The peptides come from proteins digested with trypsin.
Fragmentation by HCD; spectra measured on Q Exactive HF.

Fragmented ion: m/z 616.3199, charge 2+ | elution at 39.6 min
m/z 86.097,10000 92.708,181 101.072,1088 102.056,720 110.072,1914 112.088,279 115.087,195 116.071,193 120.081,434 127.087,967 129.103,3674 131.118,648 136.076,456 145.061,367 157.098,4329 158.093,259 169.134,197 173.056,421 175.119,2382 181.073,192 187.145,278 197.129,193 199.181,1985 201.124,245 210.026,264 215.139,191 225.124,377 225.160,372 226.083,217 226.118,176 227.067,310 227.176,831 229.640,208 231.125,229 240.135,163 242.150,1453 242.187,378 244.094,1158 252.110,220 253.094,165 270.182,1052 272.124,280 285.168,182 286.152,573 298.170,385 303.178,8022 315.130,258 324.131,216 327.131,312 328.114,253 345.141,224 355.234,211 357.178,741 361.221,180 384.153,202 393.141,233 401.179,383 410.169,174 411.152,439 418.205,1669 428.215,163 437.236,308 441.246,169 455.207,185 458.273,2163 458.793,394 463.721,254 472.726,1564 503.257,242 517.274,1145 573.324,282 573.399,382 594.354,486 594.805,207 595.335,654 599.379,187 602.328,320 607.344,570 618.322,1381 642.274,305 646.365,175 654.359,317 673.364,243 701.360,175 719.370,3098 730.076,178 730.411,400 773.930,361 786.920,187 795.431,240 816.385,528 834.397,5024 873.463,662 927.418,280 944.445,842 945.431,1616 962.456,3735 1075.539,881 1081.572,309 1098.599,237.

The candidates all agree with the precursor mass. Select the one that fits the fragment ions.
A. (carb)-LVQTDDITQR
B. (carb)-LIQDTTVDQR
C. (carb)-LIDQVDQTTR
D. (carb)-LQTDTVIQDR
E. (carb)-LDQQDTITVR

B, which is (carb)-LIQDTTVDQR. Counting the matched b and y ions gives 4 for A, 11 for B, 6 for C, 5 for D and 4 for E.

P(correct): 90%
Fragment ions:
L/I immonium: 86.097
Q immonium: 101.072
R-NH3 immonium: 112.088
a1: 129.103
b1: 157.098
y1-NH3: 158.093
y1: 175.119
int TV: 201.124
int IQ: 242.150
a2: 242.187
int QD: 244.094
b2: 270.182
y2-H2O: 285.168
y2-NH3: 286.152
y2: 303.178
int QDT-H2O: 327.131
int QDT: 345.141
int IQD: 357.178
y3-NH3: 401.179
y3: 418.205
y8-H2O^2+: 472.726
y4: 517.274
y5: 618.322
y6-H2O: 701.360
y6: 719.370
y7-H2O: 816.385
y7: 834.397
y8-H2O: 944.445
y8-NH3: 945.431
y8: 962.456
y9: 1075.539